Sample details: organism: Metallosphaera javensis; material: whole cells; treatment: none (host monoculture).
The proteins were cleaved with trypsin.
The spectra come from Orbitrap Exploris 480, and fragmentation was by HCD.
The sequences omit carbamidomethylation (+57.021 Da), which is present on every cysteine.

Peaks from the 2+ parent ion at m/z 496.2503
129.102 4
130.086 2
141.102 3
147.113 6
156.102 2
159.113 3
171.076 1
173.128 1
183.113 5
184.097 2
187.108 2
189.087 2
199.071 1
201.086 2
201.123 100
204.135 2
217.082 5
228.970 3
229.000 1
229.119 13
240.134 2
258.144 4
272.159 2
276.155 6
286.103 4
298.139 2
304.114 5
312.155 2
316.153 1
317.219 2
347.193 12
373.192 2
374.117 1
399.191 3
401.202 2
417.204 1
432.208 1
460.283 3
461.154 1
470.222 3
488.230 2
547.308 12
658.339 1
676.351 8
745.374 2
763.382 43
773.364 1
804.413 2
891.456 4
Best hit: DLSESIAEK (firm, 99%)
PTMs: none; Molecular formula: C41H70N10O18; Theoretical neutral mass: 990.4870 Da; Mass error: -0.9 ppm; Share of listed intensity explained: 81%; Backbone bonds with an ion: 6 of 8; Observed mass: 990.486 Da; Stretches of unproven order: D1-L2, S5-I6
Fragment matches: 129.102 is y1-H2O, 130.086 is y1-NH3, 147.113 is y1, 189.087 is int. SE-CO, 199.071 is int. SE-H2O, 201.086 is int. AE, 201.123 is a2, 217.082 is int. SE, 229.119 is b2, 258.144 is y2-H2O, 272.159 is int. SIA, 276.155 is y2, 286.103 is int. SES-H2O, 298.139 is b3-H2O, 304.114 is int. SES, 316.153 is b3, 347.193 is y3, 373.192 is y7-H2O++, 401.202 is int. ESIA, 547.308 is y5, 658.339 is y6-H2O, 676.351 is y6, 745.374 is y7-H2O, 763.382 is y7